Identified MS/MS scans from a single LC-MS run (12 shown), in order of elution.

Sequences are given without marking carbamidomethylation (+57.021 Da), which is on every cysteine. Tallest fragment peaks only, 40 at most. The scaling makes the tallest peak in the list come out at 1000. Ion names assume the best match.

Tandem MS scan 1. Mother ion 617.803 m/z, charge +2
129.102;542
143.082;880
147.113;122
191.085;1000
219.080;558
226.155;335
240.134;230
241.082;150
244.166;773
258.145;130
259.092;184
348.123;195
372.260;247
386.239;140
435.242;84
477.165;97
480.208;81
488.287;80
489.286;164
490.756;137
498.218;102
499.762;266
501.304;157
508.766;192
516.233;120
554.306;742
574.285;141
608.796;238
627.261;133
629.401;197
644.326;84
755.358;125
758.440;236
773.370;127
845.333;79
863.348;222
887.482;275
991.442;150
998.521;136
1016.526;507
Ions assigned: y1 147.113; y2 244.166; y3 372.260; y4 501.304; y5 629.401; y6 758.440; y7 887.482; y8 1016.526; y8^2 508.766; y9^2 574.285; b2 219.080; b3 348.123; b4 477.165; b7 863.348; b8 991.442; y1-H2O 129.102; y2-H2O 226.155; y7-H2O^2 435.242; y8-H2O 998.521; y8-H2O^2 499.762; b7-H2O 845.333; a2 191.085; prec-H2O^2 608.796; internal-EK-H2O 240.134; internal-EE-H2O 241.082; internal-EK 258.145; internal-EE 259.092; internal-KEK 386.239; internal-EEEK 516.233
Potential peptides:
1) SMEEEKEKPK (confident)
Mods: none | Bond coverage: 9 of 9 | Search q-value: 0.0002 | Protein match: Androgen-induced gene 1 protein (AIG1, Q9NVV5)

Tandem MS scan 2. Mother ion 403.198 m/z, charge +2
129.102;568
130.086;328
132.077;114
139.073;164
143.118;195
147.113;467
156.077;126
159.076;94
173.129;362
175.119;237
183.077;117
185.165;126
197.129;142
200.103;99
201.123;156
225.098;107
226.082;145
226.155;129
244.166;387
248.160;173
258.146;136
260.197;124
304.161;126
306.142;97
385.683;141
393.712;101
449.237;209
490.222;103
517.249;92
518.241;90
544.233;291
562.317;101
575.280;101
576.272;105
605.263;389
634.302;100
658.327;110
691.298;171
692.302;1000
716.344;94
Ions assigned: y1 147.113; y2 244.166; y4 518.241; y6 692.302; b2 201.123; y1-H2O 129.102; y1-NH3 130.086; y2-H2O 226.155; a2 173.129
Potential peptides:
1) ISSNCPK (confident)
Mods: only the fixed ones | Bond coverage: 5 of 6 | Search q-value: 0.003 | Protein match: Serine/threonine-protein kinase A-Raf (ARAF, P10398)

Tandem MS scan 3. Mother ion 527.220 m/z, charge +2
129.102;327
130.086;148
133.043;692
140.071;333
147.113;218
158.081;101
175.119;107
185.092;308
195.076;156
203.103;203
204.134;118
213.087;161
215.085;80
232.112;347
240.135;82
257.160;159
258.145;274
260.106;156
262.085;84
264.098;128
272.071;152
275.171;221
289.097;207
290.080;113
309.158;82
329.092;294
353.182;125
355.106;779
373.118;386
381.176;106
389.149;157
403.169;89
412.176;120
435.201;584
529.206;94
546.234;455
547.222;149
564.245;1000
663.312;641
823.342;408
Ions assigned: y1 147.113; y2 275.171; y3 435.201; y4 564.245; y5 663.312; y6 823.342; y6^2 412.176; y1-H2O 129.102; y1-NH3 130.086; y2-H2O 257.160; y2-NH3 258.145; y4-H2O 546.234; y4-NH3 547.222; y6-H2O^2 403.169; b2-H2O 213.087; b3-H2O 373.118; a2 203.103; internal-CV-CO 232.112; internal-CV 260.106; internal-TC 262.085; internal-EC-H2O 272.071; internal-CQ 289.097; internal-EC 290.080; internal-CVE 389.149; immonium C(cam) 133.043
Potential peptides:
1) ETCVECQK (confident)
Mods: only the fixed ones | Bond coverage: 6 of 7 | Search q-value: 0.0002 | Protein match: LIM domain and actin-binding protein 1 (LIMA1, Q9UHB6)

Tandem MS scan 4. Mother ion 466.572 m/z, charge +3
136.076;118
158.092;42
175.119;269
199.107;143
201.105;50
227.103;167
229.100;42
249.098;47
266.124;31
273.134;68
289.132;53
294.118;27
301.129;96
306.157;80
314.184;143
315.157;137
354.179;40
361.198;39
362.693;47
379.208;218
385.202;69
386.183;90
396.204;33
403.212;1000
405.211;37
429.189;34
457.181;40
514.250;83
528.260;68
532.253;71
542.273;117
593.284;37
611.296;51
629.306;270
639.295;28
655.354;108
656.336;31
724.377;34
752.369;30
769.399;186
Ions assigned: y1 175.119; y2 306.157; y3 403.212; y4 532.253; y5 629.306; y5^2 315.157; b3 379.208; b4 542.273; b5 655.354; b6 769.399; b6^2 385.202; y1-NH3 158.092; y2-NH3 289.132; y3-NH3 386.183; y5-H2O 611.296; b3-H2O 361.198; b6-NH3 752.369; internal-PE-CO 199.107; internal-PM-CO 201.105; internal-PE 227.103; internal-PM 229.100; internal-QH 266.124; internal-HY-CO 273.134; internal-HY 301.129; internal-QHY 429.189; immonium Y 136.076
Potential peptides:
1) LQHYINPEPMR (confident)
Mods: none | Bond coverage: 8 of 10 | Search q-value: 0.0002 | Protein match: GPI-N-acetylgalactosamine transferase PGAP4 (PGAP4, Q9BRR3)

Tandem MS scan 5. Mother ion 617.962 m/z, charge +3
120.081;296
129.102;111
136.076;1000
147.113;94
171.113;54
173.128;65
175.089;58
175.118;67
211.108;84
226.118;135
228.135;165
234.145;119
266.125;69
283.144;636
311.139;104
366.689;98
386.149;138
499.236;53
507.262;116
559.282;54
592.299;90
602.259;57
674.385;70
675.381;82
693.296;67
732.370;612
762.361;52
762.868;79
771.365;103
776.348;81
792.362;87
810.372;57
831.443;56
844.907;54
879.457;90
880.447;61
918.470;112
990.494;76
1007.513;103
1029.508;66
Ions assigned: y1 147.113; y2 234.145; y4 507.262; y6 732.370; y6^2 366.689; y7 831.443; y8 918.470; y10^2 592.299; y13^2 771.365; y14^2 844.907; b2 311.139; y1-H2O 129.102; y9-NH3 1029.508; y13-H2O^2 762.361; a2 283.144; internal-PQ 226.118; internal-QH 266.125; internal-PQC 386.149; internal-PQCL 499.236; immonium F 120.081; immonium Y 136.076; y13-H2O^2 13C 762.868
Potential peptides:
1) YFETQHQSVPQCLSK (confident)
Mods: only the fixed ones | Bond coverage: 9 of 14 | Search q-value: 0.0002 | Protein match: Vezatin (VEZT, Q9HBM0)

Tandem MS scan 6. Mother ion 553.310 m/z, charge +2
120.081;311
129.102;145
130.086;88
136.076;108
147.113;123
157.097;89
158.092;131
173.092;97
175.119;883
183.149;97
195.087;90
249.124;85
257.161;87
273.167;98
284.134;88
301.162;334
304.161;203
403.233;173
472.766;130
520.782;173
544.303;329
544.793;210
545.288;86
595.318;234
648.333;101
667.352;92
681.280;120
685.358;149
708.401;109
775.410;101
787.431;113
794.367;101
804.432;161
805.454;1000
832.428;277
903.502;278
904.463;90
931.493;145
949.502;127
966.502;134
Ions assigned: y1 175.119; y5 595.318; y6 708.401; y7 805.454; y7^2 403.233; b3 301.162; b7 685.358; b8 832.428; b9 931.493; y1-NH3 158.092; y2-NH3 257.161; y8-NH3^2 472.766; b3-NH3 284.134; b7-H2O 667.352; a3 273.167; a8 804.432; a9 903.502; prec-H2O^2 544.303; prec-NH3^2 544.793; immonium F 120.081
Potential peptides:
1) GSRPLSSFVR (confident)
Mods: none | Bond coverage: 6 of 9 | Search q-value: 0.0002 | Protein match: Nuclear envelope pore membrane protein POM 121 (POM121, Q96HA1)

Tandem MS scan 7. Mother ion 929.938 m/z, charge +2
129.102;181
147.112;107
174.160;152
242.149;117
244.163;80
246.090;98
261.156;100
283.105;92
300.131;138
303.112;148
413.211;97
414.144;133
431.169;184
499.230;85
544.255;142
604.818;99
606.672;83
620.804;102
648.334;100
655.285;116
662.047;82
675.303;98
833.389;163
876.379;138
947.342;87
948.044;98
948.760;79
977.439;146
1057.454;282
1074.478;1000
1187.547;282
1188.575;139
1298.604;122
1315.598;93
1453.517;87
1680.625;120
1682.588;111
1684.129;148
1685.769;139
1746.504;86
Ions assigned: y1 147.112; y2 261.156; y6 675.303; y8 876.379; y10 1074.478; b2 246.090; b3 303.112; b4 431.169; b5 544.255; y1-H2O 129.102; y10-NH3 1057.454; y12-NH3 1298.604; b4-NH3 414.144; b6-NH3 655.285; internal-QL 242.149; internal-NGQ 300.131; internal-NGQL 413.211
Potential peptides:
1) MNGQLQLPTNSGNNENK (confident)
Mods: none | Bond coverage: 9 of 16 | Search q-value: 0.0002 | Protein match: Ubiquitin carboxyl-terminal hydrolase 27 (USP27X, A6NNY8)

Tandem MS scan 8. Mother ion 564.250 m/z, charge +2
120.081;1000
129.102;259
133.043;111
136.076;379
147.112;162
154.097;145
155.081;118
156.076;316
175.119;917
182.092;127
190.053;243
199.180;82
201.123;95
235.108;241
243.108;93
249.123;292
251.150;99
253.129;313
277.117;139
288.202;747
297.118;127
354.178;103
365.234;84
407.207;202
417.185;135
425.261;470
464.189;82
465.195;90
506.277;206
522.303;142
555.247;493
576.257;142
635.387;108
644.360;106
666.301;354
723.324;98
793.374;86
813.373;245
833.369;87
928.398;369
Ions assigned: y1 175.119; y3 407.207; y4 506.277; y5 666.301; y6 813.373; y7 928.398; b2-H2O 182.092; b3-H2O 297.118; prec-H2O^2 555.247; immonium F 120.081; immonium C(cam) 133.043
Potential peptides:
1) QADFCVMTR (confident)
Mods: only the fixed ones | Bond coverage: 6 of 8 | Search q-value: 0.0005

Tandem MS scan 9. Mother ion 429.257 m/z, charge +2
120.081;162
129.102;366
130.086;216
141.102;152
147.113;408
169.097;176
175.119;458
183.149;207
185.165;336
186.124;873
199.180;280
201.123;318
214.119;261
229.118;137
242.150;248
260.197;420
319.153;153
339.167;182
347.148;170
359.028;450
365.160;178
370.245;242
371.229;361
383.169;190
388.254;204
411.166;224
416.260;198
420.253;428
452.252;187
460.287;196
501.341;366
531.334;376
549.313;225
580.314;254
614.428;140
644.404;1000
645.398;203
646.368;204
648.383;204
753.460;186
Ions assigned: y1 147.113; y2 260.197; y3 388.254; y4 501.341; y5 614.428; y1-H2O 129.102; y1-NH3 130.086; y3-H2O 370.245; y3-NH3 371.229; b3-H2O 339.167; b4-H2O 452.252; b5-H2O 580.314; prec-H2O^2 420.253
Potential peptides:
1) QDLLQLK (confident)
Mods: none | Bond coverage: 5 of 6 | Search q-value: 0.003 | Protein match: Exostosin-like 3 (EXTL3, O43909)

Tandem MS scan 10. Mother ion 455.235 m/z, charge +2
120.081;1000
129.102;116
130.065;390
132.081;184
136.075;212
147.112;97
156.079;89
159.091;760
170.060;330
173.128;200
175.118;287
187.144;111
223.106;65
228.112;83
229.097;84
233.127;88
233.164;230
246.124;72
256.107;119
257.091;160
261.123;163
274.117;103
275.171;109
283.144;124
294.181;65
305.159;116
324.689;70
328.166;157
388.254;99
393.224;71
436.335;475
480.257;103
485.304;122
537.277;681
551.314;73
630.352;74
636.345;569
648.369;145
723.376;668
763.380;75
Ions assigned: y1 175.118; y3 393.224; y4 480.257; y5 537.277; y6 636.345; y7 723.376; b2 274.117; y2-NH3 305.159; b2-H2O 256.107; a2 246.124; immonium F 120.081; immonium W 159.091
Potential peptides:
1) WSVGSAFR (fairly confident)
Mods: none | Bond coverage: 6 of 7 | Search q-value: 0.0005 | Protein match: Doublesex- and mab-3-related transcription factor 3 (DMRT3, Q9NQL9)

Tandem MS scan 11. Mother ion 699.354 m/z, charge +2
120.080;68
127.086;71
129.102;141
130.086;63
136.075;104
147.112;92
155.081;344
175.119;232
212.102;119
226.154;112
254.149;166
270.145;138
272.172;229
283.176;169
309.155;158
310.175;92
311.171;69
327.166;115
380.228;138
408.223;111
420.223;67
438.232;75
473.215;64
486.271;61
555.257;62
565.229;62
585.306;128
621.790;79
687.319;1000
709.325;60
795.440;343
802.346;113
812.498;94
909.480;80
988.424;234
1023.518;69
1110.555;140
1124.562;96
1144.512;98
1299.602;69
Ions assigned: y1 147.112; y2 310.175; y3 438.232; y4 585.306; y6 795.440; y7 909.480; y8 1023.518; y9 1110.555; y1-H2O 129.102; y1-NH3 130.086; y3-H2O 420.223; b3-H2O 270.145; internal-PLFQ 486.271; immonium F 120.080; immonium Y 136.075
Potential peptides:
1) SSLSNNPLFQYK (confident)
Mods: none | Bond coverage: 8 of 11 | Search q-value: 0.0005 | Protein match: RING finger protein 145 (RNF145, Q96MT1)

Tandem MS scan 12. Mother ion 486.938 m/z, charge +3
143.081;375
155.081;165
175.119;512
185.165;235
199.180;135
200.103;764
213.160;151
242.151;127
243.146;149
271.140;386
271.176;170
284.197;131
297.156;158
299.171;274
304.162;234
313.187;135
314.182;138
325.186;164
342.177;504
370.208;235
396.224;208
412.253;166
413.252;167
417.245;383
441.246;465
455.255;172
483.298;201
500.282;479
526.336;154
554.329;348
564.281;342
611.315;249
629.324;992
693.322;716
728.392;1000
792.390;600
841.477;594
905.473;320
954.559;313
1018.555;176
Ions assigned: y1 175.119; y2 304.162; y3 417.245; y4 564.281; y5 693.322; y6 792.390; y7 905.473; y8 1018.555; b2 143.081; b3 200.103; b4 271.140; b5 342.177; b6 441.246; b7 554.329; y4-CH4SO 500.282; y5-CH4SO 629.324; y6-CH4SO 728.392; y7-CH4SO 841.477; y8-CH4SO 954.559; a4 243.146; a5 314.182; a6 413.252; a7 526.336; internal-VL-CO 185.165; internal-VL 213.160; internal-AAV 242.151; internal-AVL 284.197; internal-GAAV 299.171
Potential peptides:
1) AAGAAVLLVEM[Oxidation]LER (confident)
Mods: oxidation on M11 | Bond coverage: 12 of 13 | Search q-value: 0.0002 | Protein match: Solute carrier family 15 member 3 (SLC15A3, Q8IY34)

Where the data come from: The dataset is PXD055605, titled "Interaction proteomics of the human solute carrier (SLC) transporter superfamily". The sample was obtained from Homo sapiens. Sample details: strain: HEK 293 Jump In T-REx; material: cells; genotype: overexpression of strep-HA-tagged SLC15A3; treatment: doxycycline induction; dose: 1 µg/mL doxycycline; time: 24 h induction; medium: high-glucose DMEM with 10% FBS; extract: StrepTactin affinity purification. The proteins had been digested by trypsin. MS2 spectra: HCD, acquired on Q Exactive.